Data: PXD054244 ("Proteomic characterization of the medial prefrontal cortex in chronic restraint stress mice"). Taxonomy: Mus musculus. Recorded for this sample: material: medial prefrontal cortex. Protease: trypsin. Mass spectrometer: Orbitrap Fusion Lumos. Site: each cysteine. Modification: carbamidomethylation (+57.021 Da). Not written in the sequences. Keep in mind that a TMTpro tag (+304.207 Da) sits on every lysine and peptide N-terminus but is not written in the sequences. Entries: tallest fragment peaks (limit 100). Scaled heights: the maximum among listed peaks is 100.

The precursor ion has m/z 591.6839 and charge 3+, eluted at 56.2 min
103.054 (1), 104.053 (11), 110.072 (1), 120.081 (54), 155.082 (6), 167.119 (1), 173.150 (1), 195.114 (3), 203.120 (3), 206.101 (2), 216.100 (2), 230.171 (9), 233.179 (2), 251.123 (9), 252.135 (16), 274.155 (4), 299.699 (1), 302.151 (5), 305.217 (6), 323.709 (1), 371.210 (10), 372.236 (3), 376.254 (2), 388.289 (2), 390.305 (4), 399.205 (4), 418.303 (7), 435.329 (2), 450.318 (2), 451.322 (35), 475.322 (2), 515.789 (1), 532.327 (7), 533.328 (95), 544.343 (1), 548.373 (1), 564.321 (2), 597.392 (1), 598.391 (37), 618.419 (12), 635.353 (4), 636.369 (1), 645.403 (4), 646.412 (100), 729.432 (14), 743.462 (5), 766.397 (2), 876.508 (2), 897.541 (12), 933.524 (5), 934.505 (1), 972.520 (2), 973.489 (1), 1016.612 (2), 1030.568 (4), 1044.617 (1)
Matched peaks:
  646.412 b3
  533.328 b2
  120.081 immonium F
  598.391 y2
  451.322 y1
  252.135 int PPG
  729.432 y3
  897.541 b6
  618.419 a3
  104.053 immonium M
  418.303 b1
  305.217 intact tag
  155.082 int PG
  743.462 b4
  933.524 y5
  302.151 int PGF
  1030.568 y6
  399.205 int PPGF
  390.305 a1
  195.114 int PP
  564.321 y7 2+
  876.508 y4
  1016.612 a7
  299.699 y2 2+
  515.789 y6 2+
  1044.617 b7
  167.119 int PP-CO
Candidate sequences:
* LDLPPGFMFK, probability 99%
Mods: only the fixed ones
Theoretical neutral mass: 1772.0192 Da
Intensity explained: 84%
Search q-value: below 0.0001
Precursor neutral mass: 1772.030 Da
Order not shown by the fragments: none